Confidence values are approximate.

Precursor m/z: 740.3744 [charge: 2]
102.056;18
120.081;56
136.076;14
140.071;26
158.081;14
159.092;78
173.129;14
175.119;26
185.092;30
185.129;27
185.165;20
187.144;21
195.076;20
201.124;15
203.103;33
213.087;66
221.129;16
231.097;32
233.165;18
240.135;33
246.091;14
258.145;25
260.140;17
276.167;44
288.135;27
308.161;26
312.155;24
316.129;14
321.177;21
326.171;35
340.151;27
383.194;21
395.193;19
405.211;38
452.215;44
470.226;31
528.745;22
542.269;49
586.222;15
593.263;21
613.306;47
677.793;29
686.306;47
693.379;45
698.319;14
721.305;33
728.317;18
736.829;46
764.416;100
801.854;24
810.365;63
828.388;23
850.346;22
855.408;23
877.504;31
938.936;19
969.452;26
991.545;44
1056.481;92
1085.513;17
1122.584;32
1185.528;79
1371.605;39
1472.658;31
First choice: EDLMNIAGTTLSSK
Estimated confidence: 0.90
Competing matches: none
Mods: none; Intensity explained: 17%; From protein: T-complex protein 1 subunit beta (CCT2, A0A8V0YCP2); Organism: Gallus gallus; Precursor neutral mass: 1478.734 Da; Residues whose order the peaks leave open: E1-L3, G8-L11, S12-K14
Identified fragments:
a1: 102.056
y3: 321.177
b3-H2O: 340.151
b5-NH3: 586.222
y7: 693.379
b6-H2O: 698.319
y8: 764.416
y9: 877.504
y10: 991.545
y11: 1122.584

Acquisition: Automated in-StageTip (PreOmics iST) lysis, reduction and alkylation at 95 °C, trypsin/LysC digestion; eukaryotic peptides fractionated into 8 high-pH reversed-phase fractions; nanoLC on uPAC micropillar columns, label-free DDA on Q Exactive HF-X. Sample conditions: organism: Gallus gallus; fraction: high-pH fraction 7. Digest: trypsin. The experiment used HCD for fragmentation.